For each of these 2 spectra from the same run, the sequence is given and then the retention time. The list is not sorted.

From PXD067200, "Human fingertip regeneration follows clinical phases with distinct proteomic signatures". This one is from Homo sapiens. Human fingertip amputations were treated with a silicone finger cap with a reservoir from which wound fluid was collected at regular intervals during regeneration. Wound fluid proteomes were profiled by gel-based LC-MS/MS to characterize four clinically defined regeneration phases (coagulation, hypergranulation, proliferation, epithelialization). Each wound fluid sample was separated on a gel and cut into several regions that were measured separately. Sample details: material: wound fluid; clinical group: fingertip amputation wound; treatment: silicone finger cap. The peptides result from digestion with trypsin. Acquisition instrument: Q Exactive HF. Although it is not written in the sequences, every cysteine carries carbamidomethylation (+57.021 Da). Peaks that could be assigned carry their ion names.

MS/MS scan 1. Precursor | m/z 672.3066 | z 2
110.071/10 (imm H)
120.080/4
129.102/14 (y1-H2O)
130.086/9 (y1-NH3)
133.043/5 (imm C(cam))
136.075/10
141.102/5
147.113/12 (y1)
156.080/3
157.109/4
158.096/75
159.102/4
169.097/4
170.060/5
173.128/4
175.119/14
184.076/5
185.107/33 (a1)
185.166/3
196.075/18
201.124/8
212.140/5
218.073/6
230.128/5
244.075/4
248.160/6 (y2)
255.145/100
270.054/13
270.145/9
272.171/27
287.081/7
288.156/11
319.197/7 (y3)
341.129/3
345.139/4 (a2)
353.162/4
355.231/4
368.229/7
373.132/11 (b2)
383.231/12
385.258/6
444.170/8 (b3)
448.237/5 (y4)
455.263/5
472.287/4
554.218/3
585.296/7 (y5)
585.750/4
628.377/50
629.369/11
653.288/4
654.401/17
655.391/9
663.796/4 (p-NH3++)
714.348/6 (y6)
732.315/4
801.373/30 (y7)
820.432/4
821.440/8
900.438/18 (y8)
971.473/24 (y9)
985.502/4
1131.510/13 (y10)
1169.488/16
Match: [Delta:H(2)C(2)]-WCAVSEHEATK (very likely, 85%); alternatively anything else (long shot, 15%)
Retention time: 50.2 min

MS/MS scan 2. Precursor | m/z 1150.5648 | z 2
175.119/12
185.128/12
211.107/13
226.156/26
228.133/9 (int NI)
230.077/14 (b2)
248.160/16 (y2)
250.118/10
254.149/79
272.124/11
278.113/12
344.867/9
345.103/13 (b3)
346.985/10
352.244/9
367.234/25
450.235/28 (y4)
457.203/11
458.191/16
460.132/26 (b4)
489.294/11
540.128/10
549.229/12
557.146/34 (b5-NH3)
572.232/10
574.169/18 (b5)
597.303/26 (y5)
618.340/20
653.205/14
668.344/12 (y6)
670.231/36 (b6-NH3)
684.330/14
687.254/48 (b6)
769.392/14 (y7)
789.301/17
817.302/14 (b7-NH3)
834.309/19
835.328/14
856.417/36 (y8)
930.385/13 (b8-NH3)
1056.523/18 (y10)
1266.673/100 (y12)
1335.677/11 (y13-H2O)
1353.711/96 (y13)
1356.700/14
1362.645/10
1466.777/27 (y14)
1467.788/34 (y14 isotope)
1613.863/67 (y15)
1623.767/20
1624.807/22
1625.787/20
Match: NDN[Deamidated]DNIFLSPLSISTAFAMTK (very likely, 95%)
Retention time: 112.2 min